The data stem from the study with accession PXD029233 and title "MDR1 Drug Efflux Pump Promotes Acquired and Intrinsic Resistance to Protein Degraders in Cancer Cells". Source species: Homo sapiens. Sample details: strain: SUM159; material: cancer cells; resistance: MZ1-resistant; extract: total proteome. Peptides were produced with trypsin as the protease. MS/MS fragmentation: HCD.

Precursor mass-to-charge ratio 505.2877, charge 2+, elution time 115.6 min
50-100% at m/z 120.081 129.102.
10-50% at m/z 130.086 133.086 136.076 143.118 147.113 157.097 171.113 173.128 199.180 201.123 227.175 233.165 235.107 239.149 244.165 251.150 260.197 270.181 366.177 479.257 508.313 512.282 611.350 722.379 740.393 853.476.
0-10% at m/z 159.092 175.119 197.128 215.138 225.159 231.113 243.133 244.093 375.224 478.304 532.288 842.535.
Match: [Carbamyl]-ILEVHIDK [strong]
Formula: C45H76N12O14 | Monoisotopic mass: 1008.5604 Da | Error: +0.4 ppm | Explained intensity: 50% | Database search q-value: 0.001 | Taxon: Homo sapiens | Neutral mass: 1008.561 Da
What each peak is: a1 129.102 | y1-NH3 130.086 | y1 147.113 | b1 157.097 | internal-LE-CO 215.138 | internal-LE 243.133 | internal-HI 251.150 | b2 270.181 | internal-EVH 366.177 | y3 375.224 | internal-LEVH 479.257 | y4 512.282 | y5 611.350 | y6-H2O 722.379 | y6 740.393 | y7 853.476